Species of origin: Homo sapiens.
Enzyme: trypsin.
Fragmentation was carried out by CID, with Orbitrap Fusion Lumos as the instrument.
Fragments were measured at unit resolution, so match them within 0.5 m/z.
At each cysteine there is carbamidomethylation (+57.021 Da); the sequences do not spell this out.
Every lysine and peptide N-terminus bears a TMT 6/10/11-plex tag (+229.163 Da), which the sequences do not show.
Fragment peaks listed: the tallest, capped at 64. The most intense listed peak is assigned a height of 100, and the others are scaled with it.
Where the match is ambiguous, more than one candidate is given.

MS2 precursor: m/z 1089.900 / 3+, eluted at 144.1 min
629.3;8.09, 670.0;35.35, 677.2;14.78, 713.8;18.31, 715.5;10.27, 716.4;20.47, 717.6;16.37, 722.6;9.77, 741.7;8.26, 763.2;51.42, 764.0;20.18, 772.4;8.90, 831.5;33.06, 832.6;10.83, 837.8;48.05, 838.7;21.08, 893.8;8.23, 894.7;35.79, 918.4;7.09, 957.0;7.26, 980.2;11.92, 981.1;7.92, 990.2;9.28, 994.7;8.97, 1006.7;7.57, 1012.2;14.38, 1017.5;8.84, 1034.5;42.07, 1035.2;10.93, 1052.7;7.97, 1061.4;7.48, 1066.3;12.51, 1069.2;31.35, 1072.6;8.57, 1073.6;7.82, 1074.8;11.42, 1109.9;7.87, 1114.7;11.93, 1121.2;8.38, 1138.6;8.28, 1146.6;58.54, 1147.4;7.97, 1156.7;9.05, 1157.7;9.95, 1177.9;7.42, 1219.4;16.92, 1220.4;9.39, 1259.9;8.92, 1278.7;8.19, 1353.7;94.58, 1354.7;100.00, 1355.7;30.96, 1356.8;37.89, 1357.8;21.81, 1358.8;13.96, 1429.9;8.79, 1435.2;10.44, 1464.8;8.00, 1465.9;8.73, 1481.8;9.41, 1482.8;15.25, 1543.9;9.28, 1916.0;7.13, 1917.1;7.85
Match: SGIIDPGSTVTVSVMLQPFDYDPNEK
Probability correct: 90%
Alternatives: -
Mods: only the fixed ones
Elemental formula: C140[13C]8H233N31[15N]2O47S
Share of listed intensity explained: 45%
Bonds covered: 10 of 25
Order not fixed by the main ion series: S1-D5, P6-V12, P18-D20, P23-K26
Assignments: 1354.7 is y9 isotope, 1353.7 is y9, 763.2 is b14-H2O++, 837.8 is b15++, 1356.8 is b12, 831.5 is y5, 1357.8 is b12 isotope, 716.4 is y4, 1219.4 is b21++, 832.6 is y5 isotope, 715.5 is b5, 722.6 is b13++, 1481.8 is y10, 1156.7 is b10 or y18++, 994.7 is y6, 772.4 is b14++, 1465.9 is y10-NH3 isotope, 1138.6 is b10-H2O, 741.7 is y10++, 1464.8 is y10-NH3